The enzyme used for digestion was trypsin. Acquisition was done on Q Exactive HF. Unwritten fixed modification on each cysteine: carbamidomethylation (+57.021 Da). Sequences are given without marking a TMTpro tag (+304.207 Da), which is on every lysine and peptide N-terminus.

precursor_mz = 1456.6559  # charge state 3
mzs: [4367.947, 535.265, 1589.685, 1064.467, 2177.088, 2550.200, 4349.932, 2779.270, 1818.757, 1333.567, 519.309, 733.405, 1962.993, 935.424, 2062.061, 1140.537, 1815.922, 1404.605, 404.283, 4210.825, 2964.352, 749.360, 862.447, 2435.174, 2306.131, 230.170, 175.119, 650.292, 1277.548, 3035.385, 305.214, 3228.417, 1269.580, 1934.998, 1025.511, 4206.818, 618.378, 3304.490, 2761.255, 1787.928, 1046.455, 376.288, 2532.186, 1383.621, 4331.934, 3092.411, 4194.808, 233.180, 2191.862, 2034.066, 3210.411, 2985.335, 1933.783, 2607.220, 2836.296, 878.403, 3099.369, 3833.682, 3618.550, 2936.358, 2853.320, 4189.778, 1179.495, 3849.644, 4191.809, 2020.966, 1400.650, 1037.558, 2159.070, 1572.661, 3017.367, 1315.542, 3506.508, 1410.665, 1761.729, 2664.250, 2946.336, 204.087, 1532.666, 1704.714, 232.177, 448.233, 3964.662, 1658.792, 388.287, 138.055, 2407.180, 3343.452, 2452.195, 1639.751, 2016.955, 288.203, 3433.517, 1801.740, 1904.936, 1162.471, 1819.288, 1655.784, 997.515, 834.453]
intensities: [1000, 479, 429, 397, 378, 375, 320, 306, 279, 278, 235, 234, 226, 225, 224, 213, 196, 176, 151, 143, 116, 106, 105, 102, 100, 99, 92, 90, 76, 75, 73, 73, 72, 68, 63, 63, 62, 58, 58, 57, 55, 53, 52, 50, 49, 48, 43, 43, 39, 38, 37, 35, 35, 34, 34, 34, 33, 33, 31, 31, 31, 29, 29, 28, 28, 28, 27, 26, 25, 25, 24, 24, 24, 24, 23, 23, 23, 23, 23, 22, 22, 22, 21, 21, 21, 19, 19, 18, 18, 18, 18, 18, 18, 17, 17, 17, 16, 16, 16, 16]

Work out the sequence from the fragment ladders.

With m/z 1456.6559 and charge 3+, the precursor has a neutral mass of 4366.946 Da.

Stepping through the y ions from the C-terminus, beginning from water plus a proton (19.018):
y1 175.119: +156.101 = R
y2 288.203: +113.084 = L/I
y3 448.233: +160.030 = C(+57.02)
y4 535.265: +87.032 = S
y5 650.292: +115.027 = D
y6 749.360: +99.068 = V
y7 878.403: +129.043 = E
y8 935.424: +57.021 = G
y9 1064.467: +129.043 = E
y10 1179.495: +115.028 = D
y12 1333.567: +154.072 = a gap that fits G + P (order open)
y13 1404.605: +71.038 = A
y14 1532.666: +128.061 = Q
y15 1589.685: +57.019 = G
y16 1704.714: +115.029 = D
y17 1761.729: +57.015 = G
y18 1818.757: +57.028 = G
y19 1933.783: +115.026 = D
y21 2191.862: +258.079 = a mass that would fit E + E
y? 2985.335: +793.473 = unidentified residues
y? 3099.369: +114.034 = N
y? 3228.417: +129.048 = E
y? 3343.452: +115.035 = D
y? 3506.508: +163.056 = Y
y? 3849.644: +343.136 = unidentified residues
y? 3964.662: +115.018 = D
Last y ion to whole peptide (MH+): 403.29 = V with the terminal +304.21

b ladder from the N-terminus, baseline proton = 1.007:
b1 404.283: +403.276 = V with the terminal +304.21
b2 519.309: +115.026 = D
b3 618.378: +99.069 = V
b4 733.405: +115.027 = D
b5 862.447: +129.042 = E
b6 1025.511: +163.064 = Y
b7 1140.537: +115.026 = D
b8 1269.580: +129.043 = E
b9 1383.621: +114.041 = N
b10 1815.922: +432.301 = K(+304.21)
b11 1962.993: +147.071 = F
b12 2062.061: +99.068 = V
b13 2177.088: +115.027 = D
b14 2306.131: +129.043 = E
b15 2435.174: +129.043 = E
b16 2550.200: +115.026 = D
b17 2607.220: +57.020 = G
b18 2664.250: +57.030 = G
b19 2779.270: +115.020 = D
b20 2836.296: +57.026 = G
b21 2964.352: +128.056 = Q
b22 3035.385: +71.033 = A
b23 3092.411: +57.026 = G
b25 3304.490: +212.079 = a gap that fits D + P (order open)
b26 3433.517: +129.027 = E
b? 3833.682: +400.165 = unidentified residues

Across the two ladders, b 3092.411 to the complement of y 1179.495: 97.05 = P

The sequence assigned to this spectrum is VDVDEYDENKFVDEEDGGDGQAGPDEGEVDSCLR, and its computed mass is 4366.943 Da. These steps cannot tell L from I.

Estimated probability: 99%
Peak labels: 4367.947: p; 535.265: y4; 1589.685: y15; 1064.467: y9; 2177.088: b13; 2550.200: b16; 2779.270: b19; 1818.757: y18; 1333.567: y12; 519.309: b2; 733.405: b4; 1962.993: b11; 935.424: y8; 2062.061: b12; 1140.537: b7; 1815.922: b10; 1404.605: y13; 404.283: b1; 2964.352: b21; 749.360: y6; 862.447: b5; 2435.174: b15; 2306.131: b14; 175.119: y1; 650.292: y5; 3035.385: b22; 305.214: cleaved tag; 3228.417: y27; 1269.580: b8; 1934.998: a11; 1025.511: b6; 618.378: b3; 3304.490: b25; 2761.255: b19-18; 1787.928: a10; 1046.455: y9-18; 376.288: a1; 2532.186: b16-18; 1383.621: b9; 3092.411: b23; 2191.862: y21; 2034.066: a12; 3210.411: y27-18; 2985.335: y25; 1933.783: y19; 2607.220: b17; 2836.296: b20; 878.403: y7; 3099.369: y26; 3833.682: b30; 3618.550: y30-17; 2936.358: a21; 1179.495: y10; 3849.644: y32; 2159.070: b13-18; 1572.661: y15-17; 3017.367: b22-18; 3506.508: y29; 1761.729: y17; 2664.250: b18; 2946.336: b21-18; 1532.666: y14; 1704.714: y16; 448.233: y3; 3964.662: y33; 2407.180: a15; 3343.452: y28; 288.203: y2; 3433.517: b26; 1801.740: y18-17; 1162.471: y10-17; 997.515: a6; 834.453: a5